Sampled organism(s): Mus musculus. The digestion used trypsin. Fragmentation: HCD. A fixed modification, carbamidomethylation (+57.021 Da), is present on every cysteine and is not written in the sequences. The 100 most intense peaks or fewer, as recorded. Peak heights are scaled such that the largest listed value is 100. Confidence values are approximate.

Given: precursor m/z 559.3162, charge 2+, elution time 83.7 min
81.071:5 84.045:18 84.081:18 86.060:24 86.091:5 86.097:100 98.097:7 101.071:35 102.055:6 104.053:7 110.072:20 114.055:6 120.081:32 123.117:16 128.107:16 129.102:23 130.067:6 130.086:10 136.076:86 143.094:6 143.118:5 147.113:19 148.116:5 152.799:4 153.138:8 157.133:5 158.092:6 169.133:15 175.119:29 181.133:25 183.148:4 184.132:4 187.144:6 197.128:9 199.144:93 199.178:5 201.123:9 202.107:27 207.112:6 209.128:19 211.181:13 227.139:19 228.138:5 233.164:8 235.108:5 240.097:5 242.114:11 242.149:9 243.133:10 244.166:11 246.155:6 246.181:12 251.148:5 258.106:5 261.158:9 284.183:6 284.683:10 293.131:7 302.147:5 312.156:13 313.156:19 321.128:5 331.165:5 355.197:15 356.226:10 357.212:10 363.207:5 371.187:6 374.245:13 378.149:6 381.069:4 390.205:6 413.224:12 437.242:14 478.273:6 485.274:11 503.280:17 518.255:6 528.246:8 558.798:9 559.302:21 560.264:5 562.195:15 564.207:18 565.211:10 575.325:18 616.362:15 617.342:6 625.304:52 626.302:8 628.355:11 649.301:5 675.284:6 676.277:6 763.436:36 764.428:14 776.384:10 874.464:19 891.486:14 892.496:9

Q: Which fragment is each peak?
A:
* 84.05 = imm. E-H2O
* 84.08 = imm. K-NH3
* 86.06 = a1
* 86.10 = imm. L/I
* 101.07 = imm. Q
* 102.06 = imm. E
* 114.06 = b1
* 120.08 = imm. F
* 129.10 = y1-H2O
* 130.09 = y1-NH3
* 147.11 = y1
* 148.12 = y1 M+1
* 199.14 = a2
* 209.13 = b2-H2O
* 227.14 = b2
* 246.18 = y2
* 355.20 = b3
* 356.23 = y3-H2O
* 357.21 = y3-NH3
* 390.21 = internal FLE
* 437.24 = y7-H2O²⁺
* 485.27 = y4-H2O
* 503.28 = y4
* 616.36 = y5
* 763.44 = y6
* 874.46 = y7-NH3
* 891.49 = y7
* 892.50 = y7 M+1

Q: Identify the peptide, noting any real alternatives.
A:
1. (+42.01)-ALQFLEQVK (confidence 85%)

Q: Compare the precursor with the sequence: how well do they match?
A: The calculated value is m/z 559.3162, and the resulting error is -0.1 ppm.

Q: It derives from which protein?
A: T-complex protein 1 subunit zeta (Cct6a, P80317), residues 130 to 138.